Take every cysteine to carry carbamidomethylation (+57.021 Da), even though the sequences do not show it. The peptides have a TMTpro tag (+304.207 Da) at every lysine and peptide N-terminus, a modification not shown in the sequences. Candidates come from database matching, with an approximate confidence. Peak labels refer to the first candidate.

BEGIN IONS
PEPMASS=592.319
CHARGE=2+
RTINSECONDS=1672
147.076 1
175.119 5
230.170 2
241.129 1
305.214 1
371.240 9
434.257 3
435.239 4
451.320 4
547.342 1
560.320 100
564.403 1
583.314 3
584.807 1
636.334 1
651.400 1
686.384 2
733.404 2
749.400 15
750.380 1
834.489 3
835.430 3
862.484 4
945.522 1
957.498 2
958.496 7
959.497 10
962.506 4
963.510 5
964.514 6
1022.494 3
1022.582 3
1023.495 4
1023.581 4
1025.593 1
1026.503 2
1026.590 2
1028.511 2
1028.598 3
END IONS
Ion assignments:
precursor-CH4SO 2+	560.320
b4	749.400
y3-CH4SO	371.240
y1	175.119
y3	435.239
b5	862.484
a5	834.489
precursor-H2O 2+	583.314
b1	434.257
y6-CH4SO	686.384
tag ion	305.214
b6-CH4SO	945.522
y6	750.380
b2	547.342
Peptide call: ELSDIM[Oxidation]R
Conf.: confident, 98%
Competing matches: none
Formula: C43[13C]7H87N11[15N]2O17S; Share of listed intensity explained: 67%; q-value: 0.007; Protein match: Dedicator of cytokinesis protein 9 (Dock9, Q8BIK4); Precursor neutral mass: 1182.623 Da; Order not shown by the fragments: S3-D4

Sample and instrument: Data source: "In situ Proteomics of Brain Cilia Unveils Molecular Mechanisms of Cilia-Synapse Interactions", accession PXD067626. The sample derives from Mus musculus. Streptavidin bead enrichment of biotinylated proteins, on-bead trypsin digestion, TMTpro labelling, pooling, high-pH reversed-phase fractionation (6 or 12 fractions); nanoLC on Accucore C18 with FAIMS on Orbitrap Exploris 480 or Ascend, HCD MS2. enzyme=trypsin. The technique used to fragment the peptides was HCD.